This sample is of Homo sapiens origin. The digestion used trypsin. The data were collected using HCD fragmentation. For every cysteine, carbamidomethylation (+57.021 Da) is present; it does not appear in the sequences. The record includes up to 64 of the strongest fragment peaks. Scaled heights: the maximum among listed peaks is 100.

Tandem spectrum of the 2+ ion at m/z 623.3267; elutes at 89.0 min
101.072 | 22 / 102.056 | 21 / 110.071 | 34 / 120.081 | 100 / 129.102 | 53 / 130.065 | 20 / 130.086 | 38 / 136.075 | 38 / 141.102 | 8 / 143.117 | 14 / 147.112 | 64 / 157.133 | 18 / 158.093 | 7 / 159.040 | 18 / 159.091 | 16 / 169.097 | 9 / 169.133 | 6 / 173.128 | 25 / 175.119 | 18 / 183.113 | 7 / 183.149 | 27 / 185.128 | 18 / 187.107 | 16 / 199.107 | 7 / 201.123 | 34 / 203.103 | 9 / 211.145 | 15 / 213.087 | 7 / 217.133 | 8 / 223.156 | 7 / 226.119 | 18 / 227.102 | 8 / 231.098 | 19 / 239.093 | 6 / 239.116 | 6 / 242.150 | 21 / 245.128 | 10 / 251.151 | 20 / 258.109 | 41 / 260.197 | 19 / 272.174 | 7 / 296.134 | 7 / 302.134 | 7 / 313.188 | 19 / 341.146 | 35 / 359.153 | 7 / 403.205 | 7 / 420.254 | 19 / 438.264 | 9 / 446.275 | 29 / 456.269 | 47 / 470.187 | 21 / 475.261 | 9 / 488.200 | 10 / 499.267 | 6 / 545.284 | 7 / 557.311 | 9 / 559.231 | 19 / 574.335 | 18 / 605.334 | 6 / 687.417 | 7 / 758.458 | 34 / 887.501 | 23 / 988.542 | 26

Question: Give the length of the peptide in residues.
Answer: It contains 10 residues.

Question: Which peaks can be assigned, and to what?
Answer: 101.07 -> imm. Q, 102.06 -> imm. E, 129.10 -> y1-18, 130.09 -> y1-17, 147.11 -> y1, 159.04 -> b1, 159.09 -> imm. W, 258.11 -> b2, 260.20 -> y2, 302.13 -> int TEA, 313.19 -> int AIQ, 341.15 -> b3-18, 359.15 -> b3, 446.28 -> y3, 470.19 -> b4-18, 488.20 -> b4, 499.27 -> int AIQW, 557.31 -> y4-17, 559.23 -> b5, 574.34 -> y4, 687.42 -> y5, 758.46 -> y6, 887.50 -> y7, 988.54 -> y8

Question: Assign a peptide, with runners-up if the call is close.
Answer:
1) [Carbamyl]-DVTEAIQWIK	99%